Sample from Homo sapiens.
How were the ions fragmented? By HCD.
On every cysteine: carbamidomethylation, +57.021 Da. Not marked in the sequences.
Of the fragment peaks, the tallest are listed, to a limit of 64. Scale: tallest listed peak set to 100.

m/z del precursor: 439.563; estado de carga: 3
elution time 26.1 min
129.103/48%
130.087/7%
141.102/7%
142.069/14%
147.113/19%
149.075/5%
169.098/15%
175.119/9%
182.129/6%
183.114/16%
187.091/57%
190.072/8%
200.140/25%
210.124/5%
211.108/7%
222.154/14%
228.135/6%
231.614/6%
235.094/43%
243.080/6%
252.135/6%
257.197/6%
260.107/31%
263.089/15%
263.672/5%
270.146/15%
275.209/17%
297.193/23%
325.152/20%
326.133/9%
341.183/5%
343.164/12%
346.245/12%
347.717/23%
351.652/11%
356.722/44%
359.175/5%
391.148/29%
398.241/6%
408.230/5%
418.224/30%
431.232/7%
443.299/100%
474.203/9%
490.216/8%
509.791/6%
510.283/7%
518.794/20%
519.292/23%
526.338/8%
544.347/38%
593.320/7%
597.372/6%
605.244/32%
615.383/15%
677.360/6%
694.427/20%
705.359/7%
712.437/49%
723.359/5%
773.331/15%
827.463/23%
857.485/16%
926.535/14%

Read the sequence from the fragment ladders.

Converting the precursor at m/z 439.563 (3+) to neutral mass gives 1315.667 Da.

With water plus a proton (19.018) as the starting point, the y ladder from the C-terminus reads:
y1 147.113: +128.095 = K
y2 275.209: +128.096 = K
y3 346.245: +71.036 = A
y4 443.299: +97.054 = P
y5 544.347: +101.048 = T
y6 615.383: +71.036 = A
y7 712.437: +97.054 = P
y8 827.463: +115.026 = D
y9 926.535: +99.072 = V
Last y ion to MH+: 390.14 = a stretch that the mass alone does not identify

With a proton (1.007) as the starting point, the b ladder from the N-terminus reads:
b2 263.089: +262.082 = maybe D + F, or D + M(+15.99), or M + M; order not shown
b3 391.148: +128.059 = Q
b4 490.216: +99.068 = V
b5 605.244: +115.028 = D
b7 773.331: +168.087 = maybe A + P; order not shown

Together the steps give {262.082}QVDPATPAKK, with each open stretch written as its mass.

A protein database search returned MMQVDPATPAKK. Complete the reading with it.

262.082: MM, 262.081 by calculation
Calculated mass 1315.663 Da; observed 1315.667 Da.

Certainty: 99%
Labelled peaks:
147.113 → y1
275.209 → y2
346.245 → y3
443.299 → y4
222.154 → y4^2
544.347 → y5
615.383 → y6
712.437 → y7
356.722 → y7^2
827.463 → y8
926.535 → y9
593.320 → y11^2
263.089 → b2
391.148 → b3
490.216 → b4
605.244 → b5
773.331 → b7
129.103 → y1-H2O
130.087 → y1-NH3
257.197 → y2-H2O
526.338 → y5-H2O
263.672 → y5-H2O^2
597.372 → y6-H2O
694.427 → y7-H2O
347.717 → y7-H2O^2
518.794 → y10-H2O^2
235.094 → a2
141.102 → internal PA-CO
169.098 → internal PA
200.140 → internal AK
228.135 → internal QV
252.135 → internal PAT-H2O
260.107 → internal MQ
270.146 → internal PAT
297.193 → internal PAK
341.183 → internal ATPA
343.164 → internal QVD
359.175 → internal MQV
398.241 → internal TPAK
474.203 → internal MQVD
519.292 → y10-H2O^2 isotope